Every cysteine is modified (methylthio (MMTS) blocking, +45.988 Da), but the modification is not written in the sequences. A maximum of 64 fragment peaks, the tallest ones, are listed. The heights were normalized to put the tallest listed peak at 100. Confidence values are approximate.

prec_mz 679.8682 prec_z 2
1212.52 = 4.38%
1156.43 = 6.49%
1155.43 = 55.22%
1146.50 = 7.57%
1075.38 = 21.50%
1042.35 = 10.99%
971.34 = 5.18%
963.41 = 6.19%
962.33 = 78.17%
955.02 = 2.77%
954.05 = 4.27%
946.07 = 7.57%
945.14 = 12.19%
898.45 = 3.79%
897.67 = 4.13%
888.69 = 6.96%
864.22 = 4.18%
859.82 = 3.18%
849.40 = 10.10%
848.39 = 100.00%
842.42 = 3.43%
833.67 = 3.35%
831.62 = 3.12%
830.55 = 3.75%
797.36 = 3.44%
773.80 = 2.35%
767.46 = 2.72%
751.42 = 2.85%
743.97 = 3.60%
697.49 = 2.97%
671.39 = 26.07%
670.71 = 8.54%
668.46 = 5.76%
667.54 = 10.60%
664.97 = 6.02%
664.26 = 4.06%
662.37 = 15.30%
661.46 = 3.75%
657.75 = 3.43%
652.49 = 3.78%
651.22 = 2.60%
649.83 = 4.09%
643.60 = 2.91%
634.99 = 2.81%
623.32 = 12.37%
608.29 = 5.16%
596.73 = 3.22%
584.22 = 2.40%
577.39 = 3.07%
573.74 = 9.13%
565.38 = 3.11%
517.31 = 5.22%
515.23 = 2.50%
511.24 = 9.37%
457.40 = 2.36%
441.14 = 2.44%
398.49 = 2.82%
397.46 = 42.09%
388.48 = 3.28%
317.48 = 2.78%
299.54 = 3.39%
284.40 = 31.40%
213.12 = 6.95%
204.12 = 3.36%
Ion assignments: 204.12 (y2); 213.12 (b2); 284.40 (b3); 397.46 (b4); 398.49 (b4 iso1); 511.24 (b5); 517.31 (y5); 573.74 (y11++); 608.29 (b6); 623.32 (y12++); 661.46 (b7-H2O); 662.37 (b7-NH3 or y6-H2O); 670.71 (precursor-H2O++); 751.42 (y7); 842.42 (b8); 848.39 (y8); 849.40 (y8 iso1); 962.33 (y9); 963.41 (y9 iso1); 971.34 (b9); 1042.35 (b10); 1075.38 (y10); 1146.50 (y11); 1155.43 (b11); 1156.43 (b11 iso1); 1212.52 (b12)
Candidates:
1. [+42.0106]-AVALNPAYEAIGK (confident)
Share of listed intensity explained: 73% | Backbone bonds with an ion: 11 of 12 | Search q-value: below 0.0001 | From protein: NTF2-related export protein (BEMITA_LOCUS12834, A0A9P0AJT3) | Position in protein: 2-14 | Taxon: Bemisia tabaci

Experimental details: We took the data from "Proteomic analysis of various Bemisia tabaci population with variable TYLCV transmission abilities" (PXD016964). Sample: Bemisia tabaci. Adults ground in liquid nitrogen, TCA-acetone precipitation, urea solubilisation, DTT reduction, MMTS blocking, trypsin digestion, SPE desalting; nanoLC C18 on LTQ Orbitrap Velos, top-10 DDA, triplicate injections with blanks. Experimental condition: material: whole adult insects; medium: cotton seedlings. Proteins were cut into peptides with trypsin. Instrument | LTQ Orbitrap Velos. Fragment m/z values are accurate only to about 0.5.